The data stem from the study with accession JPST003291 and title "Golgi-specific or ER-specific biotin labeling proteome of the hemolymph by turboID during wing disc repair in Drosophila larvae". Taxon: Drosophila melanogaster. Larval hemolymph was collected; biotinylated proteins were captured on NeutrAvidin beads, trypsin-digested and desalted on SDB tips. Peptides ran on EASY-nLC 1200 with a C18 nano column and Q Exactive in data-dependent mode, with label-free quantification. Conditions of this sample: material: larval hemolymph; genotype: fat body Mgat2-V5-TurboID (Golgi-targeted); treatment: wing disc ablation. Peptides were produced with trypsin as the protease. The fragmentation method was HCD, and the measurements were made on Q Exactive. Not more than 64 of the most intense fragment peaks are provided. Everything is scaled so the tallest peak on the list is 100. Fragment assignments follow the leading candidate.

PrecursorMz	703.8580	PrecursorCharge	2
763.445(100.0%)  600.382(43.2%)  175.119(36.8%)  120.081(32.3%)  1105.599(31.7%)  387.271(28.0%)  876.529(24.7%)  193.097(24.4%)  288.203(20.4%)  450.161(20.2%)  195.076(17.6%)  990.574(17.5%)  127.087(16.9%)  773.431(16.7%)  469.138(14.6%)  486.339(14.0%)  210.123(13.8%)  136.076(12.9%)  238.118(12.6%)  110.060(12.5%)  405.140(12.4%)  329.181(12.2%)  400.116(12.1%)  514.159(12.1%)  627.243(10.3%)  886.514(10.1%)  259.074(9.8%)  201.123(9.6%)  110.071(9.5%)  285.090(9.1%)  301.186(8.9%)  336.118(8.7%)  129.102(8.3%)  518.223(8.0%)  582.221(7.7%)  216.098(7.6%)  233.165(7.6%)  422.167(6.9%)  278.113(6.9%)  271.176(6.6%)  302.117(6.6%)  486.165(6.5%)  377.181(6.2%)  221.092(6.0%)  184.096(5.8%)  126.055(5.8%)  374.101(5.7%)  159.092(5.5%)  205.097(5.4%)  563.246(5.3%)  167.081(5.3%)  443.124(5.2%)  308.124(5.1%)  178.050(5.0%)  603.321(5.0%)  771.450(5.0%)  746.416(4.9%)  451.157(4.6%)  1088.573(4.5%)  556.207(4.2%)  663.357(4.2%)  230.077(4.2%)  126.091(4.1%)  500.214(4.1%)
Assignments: {"175.119": "y1", "288.203": "y2", "387.271": "y3", "486.339": "y4", "600.382": "y5", "763.445": "y6", "876.529": "y7", "990.574": "y8", "1105.599": "y9", "302.117": "b2", "271.176": "y2-NH3", "746.416": "y6-NH3", "1088.573": "y9-NH3", "238.118": "b2-CH4SO", "285.090": "b2-NH3", "400.116": "b3-NH3", "514.159": "b4-NH3", "627.243": "b5-NH3", "127.087": "a1", "230.077": "internal DN", "278.113": "internal YN", "377.181": "internal YNV", "136.076": "immonium Y"}
Possible identities:
1. (+26.02)-QM(+15.99)DNIYNVVIR 0.85
2. something else 0.15
Mass error: -0.7 ppm | Explained intensity: 54% | Bond coverage: 9 of 10 | Protein: Larval serum protein 2 (Lsp2, Q24388) | Location: 192-202 | Measured neutral mass: 1405.701 Da